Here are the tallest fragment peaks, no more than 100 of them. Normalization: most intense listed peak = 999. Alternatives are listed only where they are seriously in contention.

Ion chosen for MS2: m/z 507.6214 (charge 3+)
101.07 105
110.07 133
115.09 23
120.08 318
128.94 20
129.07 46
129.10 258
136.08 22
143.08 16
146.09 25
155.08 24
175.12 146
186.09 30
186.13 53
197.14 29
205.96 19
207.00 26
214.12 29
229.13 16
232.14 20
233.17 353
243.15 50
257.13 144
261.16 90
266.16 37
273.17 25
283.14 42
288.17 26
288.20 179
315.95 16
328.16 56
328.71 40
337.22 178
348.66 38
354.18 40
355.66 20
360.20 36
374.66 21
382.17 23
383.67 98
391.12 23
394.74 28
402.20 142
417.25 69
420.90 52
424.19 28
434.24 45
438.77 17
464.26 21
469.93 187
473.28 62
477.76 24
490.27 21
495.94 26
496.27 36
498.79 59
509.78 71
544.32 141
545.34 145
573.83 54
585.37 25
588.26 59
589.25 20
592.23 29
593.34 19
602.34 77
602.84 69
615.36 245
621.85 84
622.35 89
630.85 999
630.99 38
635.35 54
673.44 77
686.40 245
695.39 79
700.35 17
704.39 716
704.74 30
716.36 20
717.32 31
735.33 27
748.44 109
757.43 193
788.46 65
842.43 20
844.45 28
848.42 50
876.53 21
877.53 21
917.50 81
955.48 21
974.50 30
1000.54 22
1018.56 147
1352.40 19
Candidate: LFGGKTEDKKEIR (confident)
Monoisotopic mass: 1519.8358 Da | Share of listed intensity explained: 57% | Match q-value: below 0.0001
Peak identities: {"y11++": 630.85, "y12++": 704.39, "a2": 233.17, "imm F": 120.08, "y12+++": 469.93, "y2": 288.20, "y5++": 337.22, "y8": 1018.56, "y1": 175.12, "y4": 545.34, "b2": 261.16, "y11-NH3++": 622.35, "y11-H2O++": 621.85, "y7": 917.50, "y12-H2O++": 695.39, "y10++": 602.34, "y5": 673.44, "y8++": 509.78, "y3": 417.25, "y6": 788.46, "y9++": 573.83, "GK internal": 186.13, "y11+++": 420.90, "b2-H2O": 243.15, "b8": 848.42, "y5-NH3++": 328.71, "y6++": 394.74, "y4++": 273.17, "y8-H2O": 1000.54, "b7-NH3": 716.36, "y10-H2O++": 593.34}

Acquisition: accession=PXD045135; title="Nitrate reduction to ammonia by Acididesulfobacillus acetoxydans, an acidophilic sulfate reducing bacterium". Sampled organism(s): Acididesulfobacillus acetoxydans. Experimental condition: strain: DSM 29876; material: cells; medium: anoxic basal medium with glycerol and yeast extract; time: mid-exponential phase; treatment: sulfate as electron acceptor (20 mM sulfate). The peptides result from digestion with trypsin. Fragmentation: HCD; instrument: Orbitrap Exploris 480.